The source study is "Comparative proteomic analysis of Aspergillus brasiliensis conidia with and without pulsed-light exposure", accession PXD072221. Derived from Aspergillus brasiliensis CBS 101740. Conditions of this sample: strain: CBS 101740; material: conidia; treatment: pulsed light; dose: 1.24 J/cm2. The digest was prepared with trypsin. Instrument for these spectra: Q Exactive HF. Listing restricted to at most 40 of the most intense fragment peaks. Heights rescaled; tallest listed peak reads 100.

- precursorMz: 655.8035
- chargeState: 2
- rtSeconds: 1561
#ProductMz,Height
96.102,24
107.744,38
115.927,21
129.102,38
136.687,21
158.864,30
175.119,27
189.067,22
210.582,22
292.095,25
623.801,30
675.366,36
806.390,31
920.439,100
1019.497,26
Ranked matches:
  GSM(+15.99)VNMSHYLR (confidence 99%)
Modified residues: oxidation on M3
Elemental formula: C54H87N17O17S2
Calculated mass: 1309.5907 Da
Intensity explained: 56%
Bond coverage: 5 of 10
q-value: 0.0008
Protein's organism: Aspergillus brasiliensis
Residues whose order the peaks leave open: G1-M3, S7-L10
Matched peaks: {"y1+": 175.119, "b3+": 292.095, "parent-CH4SO++": 623.801, "y5+": 675.366, "y6+": 806.390, "y7+": 920.439, "y8+": 1019.497}